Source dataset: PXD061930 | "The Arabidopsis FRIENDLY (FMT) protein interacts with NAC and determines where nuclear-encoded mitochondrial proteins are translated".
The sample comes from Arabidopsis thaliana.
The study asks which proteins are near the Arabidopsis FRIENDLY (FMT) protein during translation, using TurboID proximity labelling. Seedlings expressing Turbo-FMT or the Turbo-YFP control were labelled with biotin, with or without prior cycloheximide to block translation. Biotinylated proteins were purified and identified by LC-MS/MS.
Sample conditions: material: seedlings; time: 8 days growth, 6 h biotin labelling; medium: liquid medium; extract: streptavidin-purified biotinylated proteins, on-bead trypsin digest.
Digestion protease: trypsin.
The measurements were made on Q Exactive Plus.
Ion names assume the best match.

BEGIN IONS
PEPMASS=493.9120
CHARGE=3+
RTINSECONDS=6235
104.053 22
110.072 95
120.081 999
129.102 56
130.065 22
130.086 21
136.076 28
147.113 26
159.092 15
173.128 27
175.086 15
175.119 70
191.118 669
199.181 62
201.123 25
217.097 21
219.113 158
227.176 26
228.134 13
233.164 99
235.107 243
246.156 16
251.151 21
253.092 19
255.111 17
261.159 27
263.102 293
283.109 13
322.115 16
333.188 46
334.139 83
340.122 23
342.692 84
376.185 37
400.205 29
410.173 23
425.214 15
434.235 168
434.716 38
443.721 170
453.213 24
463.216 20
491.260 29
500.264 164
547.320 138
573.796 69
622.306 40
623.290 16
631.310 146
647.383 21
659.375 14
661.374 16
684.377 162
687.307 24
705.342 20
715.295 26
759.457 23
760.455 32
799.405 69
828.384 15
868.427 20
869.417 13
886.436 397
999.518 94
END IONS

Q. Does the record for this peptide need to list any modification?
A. No, nothing to report.

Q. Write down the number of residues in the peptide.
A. 13 residues.

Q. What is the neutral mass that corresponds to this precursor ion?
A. Taking the proton mass 1.00728 off the m/z and then multiplying by 3 gives 1478.714 Da.

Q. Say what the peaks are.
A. 110.072 -> immonium H | 120.081 -> immonium F | 173.128 -> internal IS-CO | 175.119 -> y1 | 191.118 -> a2 | 201.123 -> internal IS | 219.113 -> b2 | 233.164 -> internal FI-CO | 235.107 -> internal FD-CO | 246.156 -> y2 | 251.151 -> internal HL | 253.092 -> internal DH | 261.159 -> internal FI | 263.102 -> internal FD | 322.115 -> internal SDH-H2O | 333.188 -> y3 | 334.139 -> b3 | 340.122 -> internal SDH | 342.692 -> y6^2 | 376.185 -> internal DFI | 400.205 -> y7^2 | 410.173 -> internal FDF | 434.235 -> y4 | 434.716 -> y8-H2O^2 | 443.721 -> y8^2 | 463.216 -> internal DFIS | 491.260 -> y9-H2O^2 | 500.264 -> y9^2 | 547.320 -> y5 | 573.796 -> y10^2 | 622.306 -> y11-H2O^2 | 631.310 -> y11^2 | 684.377 -> y6 | 799.405 -> y7 | 868.427 -> y8-H2O | 869.417 -> y8-NH3 | 886.436 -> y8 | 999.518 -> y9

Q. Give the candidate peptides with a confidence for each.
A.
1) AFDFISDHLTSAR - high

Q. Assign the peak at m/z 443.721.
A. m/z: 443.721 | Ion: y8^2 | Description: the last 8 residues (SDHLTSAR), charge 2+

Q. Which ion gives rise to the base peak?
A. m/z 120.081 is due to immonium F, that is, the immonium ion of phenylalanine.

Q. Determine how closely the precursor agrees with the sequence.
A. Theoretical m/z = 493.9124, thus error = -0.8 ppm.